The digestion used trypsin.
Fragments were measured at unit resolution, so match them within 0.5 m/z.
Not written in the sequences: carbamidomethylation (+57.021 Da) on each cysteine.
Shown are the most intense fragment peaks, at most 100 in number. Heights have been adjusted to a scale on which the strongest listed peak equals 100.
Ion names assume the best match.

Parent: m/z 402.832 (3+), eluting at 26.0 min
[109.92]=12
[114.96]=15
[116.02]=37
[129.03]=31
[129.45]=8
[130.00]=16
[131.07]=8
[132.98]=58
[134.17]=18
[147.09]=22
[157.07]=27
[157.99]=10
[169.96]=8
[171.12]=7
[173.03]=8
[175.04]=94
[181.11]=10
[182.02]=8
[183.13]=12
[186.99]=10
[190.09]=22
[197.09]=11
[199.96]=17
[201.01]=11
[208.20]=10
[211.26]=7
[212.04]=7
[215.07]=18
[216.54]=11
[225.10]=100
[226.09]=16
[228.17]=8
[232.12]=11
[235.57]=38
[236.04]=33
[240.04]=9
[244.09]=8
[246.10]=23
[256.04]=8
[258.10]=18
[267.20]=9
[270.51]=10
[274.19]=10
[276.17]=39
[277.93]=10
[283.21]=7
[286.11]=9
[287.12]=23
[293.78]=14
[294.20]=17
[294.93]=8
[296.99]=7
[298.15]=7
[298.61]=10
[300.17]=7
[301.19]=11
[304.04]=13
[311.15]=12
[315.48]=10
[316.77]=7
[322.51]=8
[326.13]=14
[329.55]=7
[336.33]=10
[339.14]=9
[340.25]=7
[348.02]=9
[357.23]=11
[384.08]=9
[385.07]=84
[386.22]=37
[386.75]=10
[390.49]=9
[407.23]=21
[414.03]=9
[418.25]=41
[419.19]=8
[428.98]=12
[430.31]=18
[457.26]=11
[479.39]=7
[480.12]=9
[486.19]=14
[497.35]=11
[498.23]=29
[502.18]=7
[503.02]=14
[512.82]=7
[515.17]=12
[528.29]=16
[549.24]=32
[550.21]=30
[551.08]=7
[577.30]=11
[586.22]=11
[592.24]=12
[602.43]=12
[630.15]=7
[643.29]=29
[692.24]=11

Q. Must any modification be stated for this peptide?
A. No, there is none to report.

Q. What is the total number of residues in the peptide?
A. Length: 9 residues.

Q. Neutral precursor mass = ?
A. 1205.474 Da; that is (m/z − 1.00728) times 3.

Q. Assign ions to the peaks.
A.
y(1) 175.04
y(3) 418.25
y(4) 549.24
b(2) 225.10
b(3) 385.07
b(4) 498.23
b(5)^2 329.55
y(1)-H2O 157.07
y(2)-H2O 286.11
y(2)-NH3 287.12
a(2) 197.09
y(3) 13C 419.19

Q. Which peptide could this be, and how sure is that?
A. SHCICMNER, firm, 99%

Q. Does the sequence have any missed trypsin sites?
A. Zero missed sites.

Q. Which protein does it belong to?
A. Alpha-2-macroglobulin-P (A2m, Q6GQT1), residues 845 to 853.